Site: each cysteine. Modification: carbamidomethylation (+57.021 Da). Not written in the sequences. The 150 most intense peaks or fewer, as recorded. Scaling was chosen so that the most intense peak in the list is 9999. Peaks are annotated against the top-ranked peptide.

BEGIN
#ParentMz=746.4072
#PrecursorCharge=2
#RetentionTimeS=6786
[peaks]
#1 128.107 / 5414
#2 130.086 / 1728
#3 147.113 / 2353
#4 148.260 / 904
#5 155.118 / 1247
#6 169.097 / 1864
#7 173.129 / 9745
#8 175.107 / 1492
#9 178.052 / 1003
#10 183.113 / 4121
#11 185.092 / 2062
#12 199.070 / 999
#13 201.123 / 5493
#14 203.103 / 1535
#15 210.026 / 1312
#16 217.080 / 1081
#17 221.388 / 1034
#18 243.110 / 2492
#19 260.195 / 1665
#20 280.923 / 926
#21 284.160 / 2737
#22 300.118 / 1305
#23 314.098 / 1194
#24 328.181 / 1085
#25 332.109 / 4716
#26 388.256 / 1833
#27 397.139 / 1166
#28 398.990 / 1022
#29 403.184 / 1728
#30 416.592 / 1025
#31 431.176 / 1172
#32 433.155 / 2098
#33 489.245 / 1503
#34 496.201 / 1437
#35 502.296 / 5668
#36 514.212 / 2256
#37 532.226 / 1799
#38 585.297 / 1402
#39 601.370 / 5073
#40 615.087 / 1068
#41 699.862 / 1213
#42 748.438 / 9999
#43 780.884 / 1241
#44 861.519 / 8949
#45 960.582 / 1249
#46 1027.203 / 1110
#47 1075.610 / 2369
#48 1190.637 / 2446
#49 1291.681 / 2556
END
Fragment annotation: [(147.113, "y1 +K"), (260.195, "y2 +L"), (388.256, "y3 +Q"), (502.296, "y4 +N"), (601.370, "y5 +V"), (748.438, "y6 +F"), (861.519, "y7 +L"), (960.582, "y8 +V"), (1075.610, "y9 +D"), (1190.637, "y10 +D"), (1291.681, "y11 +T"), (201.123, "b2 +VT"), (532.226, "b5 +TDD"), (130.086, "y1-17"), (183.113, "b2-18"), (284.160, "b3-18"), (514.212, "b5-18"), (173.129, "a2"), (175.107, "int(TT-28)"), (185.092, "int(TT-18)"), (199.070, "int(TD-18)"), (203.103, "int(TT)"), (217.080, "int(TD)"), (243.110, "int(NQ)"), (314.098, "int(TDD-18)"), (332.109, "int(TDD)"), (431.176, "int(TDDV)"), (433.155, "int(TTDD)"), (489.245, "int(FVNQ)")]
Potential peptides:
1. VTTDDVLFVNQLK 99%
Modified residues: none | Chemical formula: C67H110N16O22 | Monoisotopic mass: 1490.7981 Da | Precursor mass error: +1.2 ppm | Matched intensity: 76% | Bonds covered: 11 of 12 | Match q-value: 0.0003 | From protein: Large ribosomal subunit protein bL21m (CHLRE_09g388550v5, A0A2K3DDN8) | Location: 227-239 | Residues the ladder does not order: V1-T2

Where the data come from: Derived from Chlamydomonas reinhardtii. The study characterises the mitochondrial ribosome of the green alga Chlamydomonas reinhardtii by biochemistry, cryo-EM, cryo-ET and amiRNA knockdowns. Mitoribosomes were isolated from purified mitochondria by sucrose density gradients, and gradient fractions were analysed by nanoLC-MS/MS to identify their protein composition. Only one run is deposited here. The protein sample was treated with trypsin for digestion. Run on Q Exactive.